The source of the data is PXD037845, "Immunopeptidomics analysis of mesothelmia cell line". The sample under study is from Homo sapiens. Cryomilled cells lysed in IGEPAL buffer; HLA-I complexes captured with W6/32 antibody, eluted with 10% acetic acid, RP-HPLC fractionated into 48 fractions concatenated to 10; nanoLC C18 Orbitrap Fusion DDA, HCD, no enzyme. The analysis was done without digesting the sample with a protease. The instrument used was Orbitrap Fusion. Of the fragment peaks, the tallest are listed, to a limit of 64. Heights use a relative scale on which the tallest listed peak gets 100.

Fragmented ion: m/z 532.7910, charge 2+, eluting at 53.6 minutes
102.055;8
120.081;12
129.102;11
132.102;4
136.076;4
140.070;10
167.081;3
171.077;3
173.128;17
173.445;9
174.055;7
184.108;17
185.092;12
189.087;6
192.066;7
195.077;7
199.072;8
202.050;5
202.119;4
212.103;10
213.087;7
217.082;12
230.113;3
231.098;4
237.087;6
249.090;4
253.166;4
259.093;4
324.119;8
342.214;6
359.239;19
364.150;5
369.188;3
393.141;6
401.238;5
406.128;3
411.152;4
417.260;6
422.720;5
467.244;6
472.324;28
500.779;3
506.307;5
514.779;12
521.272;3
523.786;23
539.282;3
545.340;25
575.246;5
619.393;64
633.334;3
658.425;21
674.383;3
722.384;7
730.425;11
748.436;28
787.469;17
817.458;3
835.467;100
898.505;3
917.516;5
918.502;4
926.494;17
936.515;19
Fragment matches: 835.467 (y(7)) | 619.393 (y(5)) | 472.324 (y(4)) | 748.436 (y(6)) | 523.786 (precursor-H2O 2+) | 936.515 (y(8)) | 359.239 (y(3)) | 217.082 (int(SE)) | 120.081 (immonium F) | 730.425 (y(6)-H2O) | 212.103 (b(2)-H2O) | 199.072 (int(SE-H2O)) | 102.055 (immonium E) | 213.087 (b(2)-NH3) | 467.244 (b(8) 2+) | 189.087 (int(TS)) | 417.260 (int(FIR)) | 342.214 (y(3)-NH3) | 364.150 (int(SEF)) | 575.246 (b(5)-H2O) | 422.720 (b(7)-H2O 2+) | 202.119 (a(2)) | 132.102 (y(1)) | 918.502 (y(8)-H2O) | 230.113 (b(2)) | 171.077 (int(TS-H2O)) | 817.458 (y(7)-H2O)
Candidate: QTSEFIRAL 99%
PTMs: none; Elemental formula: C47H77N13O15; Mass error: +1.2 ppm; Share of listed intensity explained: 59%; Cleavages seen: 7 of 8; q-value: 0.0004; From protein: Cleavage and polyadenylation specificity factor subunit 3 (CPSF3, Q9UKF6); Protein positions: 401-409; Organism: Homo sapiens; Observed mass: 1063.567 Da
Probably co-isolated: M(ox)EEIGRISI (2+), giving 406.128 (b(3)) | 545.340 (y(5)) | 658.425 (y(6)) | 787.469 (y(7))